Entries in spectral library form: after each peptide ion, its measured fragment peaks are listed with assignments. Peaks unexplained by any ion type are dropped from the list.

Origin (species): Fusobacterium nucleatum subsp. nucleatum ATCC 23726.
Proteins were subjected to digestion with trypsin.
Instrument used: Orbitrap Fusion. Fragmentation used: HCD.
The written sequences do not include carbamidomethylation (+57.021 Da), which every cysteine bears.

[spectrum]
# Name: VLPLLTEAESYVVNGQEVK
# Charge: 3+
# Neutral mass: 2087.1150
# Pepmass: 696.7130
m/e|height|annotation
185.1650|60|a2
213.1600|36|b2
228.1709|10|y2-H2O
246.1815|30|y2
300.1310|11|int NGQ
310.2132|14|b3
315.1309|14|int GQE
324.2286|30|int LPL
357.2140|15|y3-H2O
375.2240|10|y3
425.2771|11|int PLLT
429.1736|15|int NGQE
554.3199|16|int PLLTE
560.3055|57|y5
625.3575|15|int PLLTEA
657.3226|13|y6-NH3
674.3484|88|y6
756.3940|13|y7-NH3
773.4173|100|y7
872.4856|45|y8
1035.5526|18|y9
1122.5828|14|y10
P(correct): 99%

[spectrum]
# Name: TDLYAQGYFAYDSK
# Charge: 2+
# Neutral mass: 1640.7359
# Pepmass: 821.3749
m/e|height|annotation
136.0759|100|imm Y
147.1131|51|y1
217.0825|63|b2
234.1455|48|y2
312.1564|14|b3-H2O
330.1672|45|b3
349.1731|23|y3
368.1611|17|int GYF
439.1977|21|int GYFA
512.2366|34|y4
583.2747|30|y5
730.3434|23|y6
950.4283|31|y8
1061.4648|15|y9-NH3
1149.5242|20|y10
P(correct): 99%